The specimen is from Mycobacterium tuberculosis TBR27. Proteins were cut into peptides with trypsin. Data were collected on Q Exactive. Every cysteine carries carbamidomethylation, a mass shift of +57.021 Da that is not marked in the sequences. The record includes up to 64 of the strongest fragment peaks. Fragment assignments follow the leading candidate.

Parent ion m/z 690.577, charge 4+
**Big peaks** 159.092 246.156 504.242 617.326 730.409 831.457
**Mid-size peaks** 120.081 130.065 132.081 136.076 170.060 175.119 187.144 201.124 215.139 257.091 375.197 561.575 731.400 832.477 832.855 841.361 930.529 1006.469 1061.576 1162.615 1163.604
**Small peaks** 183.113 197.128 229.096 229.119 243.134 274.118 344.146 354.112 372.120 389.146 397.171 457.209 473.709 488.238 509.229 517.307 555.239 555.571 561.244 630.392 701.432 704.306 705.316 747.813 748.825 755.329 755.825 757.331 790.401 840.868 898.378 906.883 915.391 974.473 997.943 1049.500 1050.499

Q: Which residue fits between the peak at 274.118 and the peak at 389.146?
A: That is a gap of 115.028, so it matches aspartate (D) (residue mass 115.027).

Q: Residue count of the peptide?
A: 23 amino acid residues.

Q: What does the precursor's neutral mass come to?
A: Result 2758.279 Da; calc: (m/z − 1.00728) × 4.

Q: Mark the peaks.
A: 175.12: y1 +R; 246.16: y2 +A; 375.20: y3 +E; 504.24: y4 +E; 617.33: y5 +L; 730.41: y6 +I; 831.46: y7 +T; 930.53: y8 +V; 1061.58: y9 +M; 1162.62: y10 +T; 274.12: b2 +WS; 389.15: b3 +D; 915.39: b15(2+); 840.87: b14-18(2+); 841.36: b14-17(2+); 906.88: b15-17(2+); 183.11: internal VT-18; 187.14: internal TI-28; 197.13: internal TI-18; 201.12: internal VT; 215.14: internal TI; 229.12: internal DI; 243.13: internal LE; 344.15: internal DID; 488.24: internal HVNH; 136.08: imm. Y; 159.09: imm. W; 731.40: y6+i; 1163.60: y10+i

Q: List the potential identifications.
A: WSDIDMYQHVNHATMVTILEEAR
ID confidence: 0.99

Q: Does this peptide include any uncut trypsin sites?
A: None.